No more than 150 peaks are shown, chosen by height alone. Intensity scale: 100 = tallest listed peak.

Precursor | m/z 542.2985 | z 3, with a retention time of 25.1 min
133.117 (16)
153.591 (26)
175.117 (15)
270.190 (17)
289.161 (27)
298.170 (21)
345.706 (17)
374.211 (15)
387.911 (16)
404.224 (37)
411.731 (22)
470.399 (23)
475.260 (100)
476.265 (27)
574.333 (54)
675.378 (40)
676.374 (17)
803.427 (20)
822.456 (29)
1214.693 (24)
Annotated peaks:
y1 +R: 175.12
y4 +ATG: 404.22
y5 +A: 475.26
y6 +V: 574.33
y7 +T: 675.38
y8 +Q: 803.43
b2 +RL: 270.19
b5^2 +HTS: 298.17
b7 +LN: 822.46
b7^2: 411.73
b5-18^2: 289.16
b6-18^2: 345.71
y5 13C: 476.27
y7 13C: 676.37
Proposed peptide: RLHTSLNQTVAATGR (firm)
Chemical formula: C67H117N25O22; Error: -4.2 ppm; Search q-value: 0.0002; Protein match: DNA polymerase I (polA, A0A0K2GIU7); Position in protein: 600-614; Taxon: Nitrospira moscoviensis; Order taken from the database: R1-L2, H3-S5, L6-N7, A12-G14

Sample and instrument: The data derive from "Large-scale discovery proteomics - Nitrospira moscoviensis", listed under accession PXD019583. Origin (species): Nitrospira moscoviensis. Sample details: run type: fraction series; strain: M-1; genome: NZ_CP011801.1; material: cells; medium: NOB mineral salts medium with nitrite; setting: membrane bioreactor, steady state; extract: soluble protein fraction, high pH reversed-phase fractionated; fraction: high pH fraction 7. The proteins were cleaved with trypsin. Source instrument: Q Exactive.